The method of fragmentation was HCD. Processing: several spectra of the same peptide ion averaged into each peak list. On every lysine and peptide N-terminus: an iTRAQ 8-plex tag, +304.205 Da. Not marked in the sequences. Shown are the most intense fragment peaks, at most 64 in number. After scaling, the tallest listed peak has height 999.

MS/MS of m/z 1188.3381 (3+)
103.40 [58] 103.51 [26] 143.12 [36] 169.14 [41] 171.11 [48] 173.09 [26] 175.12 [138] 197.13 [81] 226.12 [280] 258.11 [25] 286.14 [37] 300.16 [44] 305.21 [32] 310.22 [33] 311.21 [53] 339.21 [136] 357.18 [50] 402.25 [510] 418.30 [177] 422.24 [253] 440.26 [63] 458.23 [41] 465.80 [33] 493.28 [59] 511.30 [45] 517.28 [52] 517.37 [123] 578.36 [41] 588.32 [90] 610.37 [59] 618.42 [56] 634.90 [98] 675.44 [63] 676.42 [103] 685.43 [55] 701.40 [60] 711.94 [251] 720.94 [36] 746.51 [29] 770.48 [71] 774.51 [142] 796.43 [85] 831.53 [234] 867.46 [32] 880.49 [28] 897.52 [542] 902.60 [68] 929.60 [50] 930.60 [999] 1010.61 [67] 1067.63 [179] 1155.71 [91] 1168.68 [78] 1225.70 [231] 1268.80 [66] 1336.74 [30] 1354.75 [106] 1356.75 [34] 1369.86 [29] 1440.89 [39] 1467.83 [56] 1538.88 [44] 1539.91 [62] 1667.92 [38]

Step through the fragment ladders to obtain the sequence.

The precursor is at m/z 1188.3381, its charge is 3+, and its neutral mass is 3561.992 Da.

We read the y series from the C-terminus, starting from water plus a proton (19.018):
y1 175.12: +156.10 = R
y(n) 402.25: +227.13 = a mass that would fit A + R, or L/I + N, or Q + V
y(n) 517.28: +115.03 = D
y(n) 588.32: +71.04 = A
y(n) 701.40: +113.08 = L/I
y(n) 897.52: +196.12 = a mass that would fit P + V
y(n) 1010.61: +113.09 = L/I
y(n) 1067.63: +57.02 = G
y(n) 1168.68: +101.05 = T
y(n) 1225.70: +57.02 = G
y(n) 1354.75: +129.05 = E
y(n) 1467.83: +113.08 = L/I
y(n) 1538.88: +71.05 = A
y(n) 1667.92: +129.04 = E
Delta (MH+ - last y): 1895.08 = unidentified residues

The b series is read from the N-terminus and starts from a proton (1.007):
b1 418.30: +417.29 = L/I with the terminal +304.21
b2 517.37: +99.07 = V
b3 618.42: +101.05 = T
b4 675.44: +57.02 = G
b5 774.51: +99.07 = V
b6 831.53: +57.02 = G
b7 930.60: +99.07 = V
b9 1155.71: +225.11 = a mass that would fit P + Q
b10 1268.80: +113.09 = L/I
b11 1369.86: +101.06 = T
b12 1440.89: +71.03 = A

Between the cleavages of b 1440.89 and y 1667.92, by the precursor mass: 455.20 = unidentified residues

These singly charged ions give only part of the sequence: LVTGVGV<gap 225.11>LTA<gap 455.20>EALEGTGL<gap 196.12>LAD<gap 227.13>R. Any L could be I.

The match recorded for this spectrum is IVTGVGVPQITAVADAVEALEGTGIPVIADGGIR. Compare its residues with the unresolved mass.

- PQ: calculated 225.111, observed 225.11
- VADAV: calculated 455.238, observed 455.20
- PV: calculated 196.121, observed 196.12
- GGI: calculated 227.127, observed 227.13
Total: 3561.992 Da calculated, 3561.992 Da from the precursor.

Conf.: 0.99
Marked peaks: 143.12 [internal AV-CO]; 169.14 [internal VP-CO]; 171.11 [internal AV]; 173.09 [internal TA]; 175.12 [y1]; 197.13 [internal VP]; 226.12 [internal PQ]; 258.11 [internal ADA]; 286.14 [internal VAD]; 300.16 [internal AVE]; 305.21 [cleaved tag]; 310.22 [internal IPV]; 339.21 [internal PQI]; 357.18 [internal AVAD]; 402.25 [y4]; 418.30 [b1]; 440.26 [y9-H2O^2+]; 517.28 [y5]; 517.37 [b2]; 588.32 [y6]; 610.37 [internal PQITAV]; 618.42 [b3]; 675.44 [b4]; 701.40 [y7]; 746.51 [a5]; 774.51 [b5]; 831.53 [b6]; 880.49 [y9-NH3]; 897.52 [y9]; 902.60 [a7]; 930.60 [b7]; 1010.61 [y10]; 1067.63 [y11]; 1155.71 [b9]; 1168.68 [y12]; 1225.70 [y13]; 1268.80 [b10]; 1336.74 [y14-H2O]; 1354.75 [y14]; 1369.86 [b11]; 1440.89 [b12]; 1467.83 [y15]; 1538.88 [y16]; 1667.92 [y17]